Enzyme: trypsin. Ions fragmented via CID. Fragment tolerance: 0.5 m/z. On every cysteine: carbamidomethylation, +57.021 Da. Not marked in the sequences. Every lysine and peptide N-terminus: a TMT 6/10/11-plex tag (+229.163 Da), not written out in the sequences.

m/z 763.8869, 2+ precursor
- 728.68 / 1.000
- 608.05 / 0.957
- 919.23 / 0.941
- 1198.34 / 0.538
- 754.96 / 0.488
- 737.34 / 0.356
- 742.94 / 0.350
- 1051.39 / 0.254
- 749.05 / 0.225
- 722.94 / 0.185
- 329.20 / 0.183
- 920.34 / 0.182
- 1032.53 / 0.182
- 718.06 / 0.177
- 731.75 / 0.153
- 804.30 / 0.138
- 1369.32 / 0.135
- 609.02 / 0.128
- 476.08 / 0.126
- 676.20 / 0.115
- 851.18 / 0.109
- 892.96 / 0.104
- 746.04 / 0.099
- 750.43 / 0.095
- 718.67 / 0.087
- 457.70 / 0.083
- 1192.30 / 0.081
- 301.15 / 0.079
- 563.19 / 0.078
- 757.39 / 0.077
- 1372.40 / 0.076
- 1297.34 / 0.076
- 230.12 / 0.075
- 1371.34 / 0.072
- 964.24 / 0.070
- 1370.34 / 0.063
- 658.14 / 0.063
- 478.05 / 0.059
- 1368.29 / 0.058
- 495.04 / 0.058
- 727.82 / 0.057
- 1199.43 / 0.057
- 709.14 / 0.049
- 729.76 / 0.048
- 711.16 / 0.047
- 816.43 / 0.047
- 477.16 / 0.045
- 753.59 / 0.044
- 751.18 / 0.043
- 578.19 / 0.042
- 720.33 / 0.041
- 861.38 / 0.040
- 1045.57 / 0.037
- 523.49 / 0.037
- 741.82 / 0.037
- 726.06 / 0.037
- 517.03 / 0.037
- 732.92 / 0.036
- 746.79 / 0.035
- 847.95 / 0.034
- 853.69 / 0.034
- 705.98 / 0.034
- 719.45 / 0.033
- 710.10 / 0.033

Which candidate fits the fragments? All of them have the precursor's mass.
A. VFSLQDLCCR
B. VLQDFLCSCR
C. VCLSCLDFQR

A, peptide VFSLQDLCCR.

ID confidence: 0.99
Ion assignments: 608.05 -> y4+, 919.23 -> b6+, 1198.34 -> y9+, 754.96 -> precursor-H2O++, 1051.39 -> y8+, 722.94 -> y5+, 329.20 -> b1+, 920.34 -> b6+ M+1, 1032.53 -> b7+, 804.30 -> b5+, 609.02 -> y4+ M+1, 476.08 -> b2+, 676.20 -> b4+, 851.18 -> y6+, 1192.30 -> b8+, 301.15 -> a1+, 563.19 -> b3+, 964.24 -> y7+, 658.14 -> b4-H2O+, 478.05 -> y3-NH3+, 495.04 -> y3+, 1199.43 -> y9+ M+1, 477.16 -> b2+ M+1